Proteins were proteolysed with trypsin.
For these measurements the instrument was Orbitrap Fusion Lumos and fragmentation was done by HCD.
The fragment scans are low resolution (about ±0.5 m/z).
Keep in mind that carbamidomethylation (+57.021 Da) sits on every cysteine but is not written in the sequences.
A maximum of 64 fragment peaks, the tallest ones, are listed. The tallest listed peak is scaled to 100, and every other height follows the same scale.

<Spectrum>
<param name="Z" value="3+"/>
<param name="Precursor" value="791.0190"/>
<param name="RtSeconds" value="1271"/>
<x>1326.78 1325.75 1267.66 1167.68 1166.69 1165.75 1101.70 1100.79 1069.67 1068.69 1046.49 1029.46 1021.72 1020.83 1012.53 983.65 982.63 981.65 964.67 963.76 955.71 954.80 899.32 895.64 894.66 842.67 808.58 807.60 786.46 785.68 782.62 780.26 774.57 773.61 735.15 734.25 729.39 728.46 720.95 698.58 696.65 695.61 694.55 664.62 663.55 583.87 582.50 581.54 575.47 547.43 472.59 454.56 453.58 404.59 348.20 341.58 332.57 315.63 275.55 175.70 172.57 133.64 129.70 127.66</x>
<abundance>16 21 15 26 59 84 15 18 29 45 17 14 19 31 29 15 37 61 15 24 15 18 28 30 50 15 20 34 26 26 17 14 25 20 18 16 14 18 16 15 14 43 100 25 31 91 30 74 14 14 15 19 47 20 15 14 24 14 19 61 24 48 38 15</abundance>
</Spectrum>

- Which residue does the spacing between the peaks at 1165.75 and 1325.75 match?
  Subtraction gives 160.00, which matches the residue mass of cysteine (C) with carbamidomethylation (160.03).

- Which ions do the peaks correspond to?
  404.59	y6++
581.54	y4+
582.50	y4+ isotope
663.55	y11++
694.55	y5+
695.61	y5+ isotope
720.95	y12++
734.25	y18+++
807.60	y6+
808.58	y6+ isotope
894.66	y7+
895.64	y7+ isotope
899.32	y15++
963.76	y16++
981.65	y8+
982.63	y8+ isotope
1020.83	y17++
1029.46	b9-NH3+
1046.49	b9+
1068.69	y9+
1069.67	y9+ isotope
1100.79	y18++
1165.75	y10+
1166.69	y10+ isotope
1325.75	y11+
1326.78	y11+ isotope

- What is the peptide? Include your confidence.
  GNCNENNKDCPSSSIIKYDR, 99%

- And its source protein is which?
  Uncharacterized protein (A0A913YED5), residues 33 to 52 (not unique: other genes encoding it, 1).